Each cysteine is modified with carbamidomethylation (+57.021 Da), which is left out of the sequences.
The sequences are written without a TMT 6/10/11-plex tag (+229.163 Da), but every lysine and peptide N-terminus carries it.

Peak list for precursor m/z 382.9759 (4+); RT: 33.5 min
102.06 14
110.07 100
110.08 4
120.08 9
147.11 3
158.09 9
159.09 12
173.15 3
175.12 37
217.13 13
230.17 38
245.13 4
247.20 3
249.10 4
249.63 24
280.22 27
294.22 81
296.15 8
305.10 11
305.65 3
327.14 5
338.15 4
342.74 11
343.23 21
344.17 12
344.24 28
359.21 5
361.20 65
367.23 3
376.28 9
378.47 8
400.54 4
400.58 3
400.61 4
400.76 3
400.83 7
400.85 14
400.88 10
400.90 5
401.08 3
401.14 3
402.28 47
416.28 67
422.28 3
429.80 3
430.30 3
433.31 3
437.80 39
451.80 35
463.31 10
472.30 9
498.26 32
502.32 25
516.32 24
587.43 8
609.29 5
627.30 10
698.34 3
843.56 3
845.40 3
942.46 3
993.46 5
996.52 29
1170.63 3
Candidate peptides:
1. KPFAEHWR - 99%
Calculated mass: 1527.8716 Da | Error: +1.9 ppm | Share of listed intensity explained: 63% | Cleavages seen: 7 of 7 | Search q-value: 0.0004 | Source protein: Succinate dehydrogenase [ubiquinone] flavoprotein subunit, mitochondrial (Sdha, Q920L2) | Protein's organism: Rattus norvegicus | Neutral mass: 1527.874 Da | Stretches of unproven order: none
Interpreted peaks: imm(E) = 102.06, imm(H) = 110.07, imm(F) = 120.08, y1-NH3 = 158.09, imm(W) = 159.09, y1 = 175.12, int PF-CO = 217.13, intact tag = 230.17, int PF = 245.13, y3++ = 249.63, b1++ = 294.22, int AEH = 338.15, b2++ = 342.74, y2-NH3 = 344.17, y2 = 361.20, prec-H2O++++ = 378.47, b3++ = 416.28, b4++ = 451.80, y3 = 498.26, b5++ = 516.32, b1 = 587.43, y4-H2O = 609.29, y4 = 627.30, y5 = 698.34, y6 = 845.40, y7 = 942.46

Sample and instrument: The sample was prepared from Rattus norvegicus. Protease for the digest: trypsin. Setup: Q Exactive, HCD.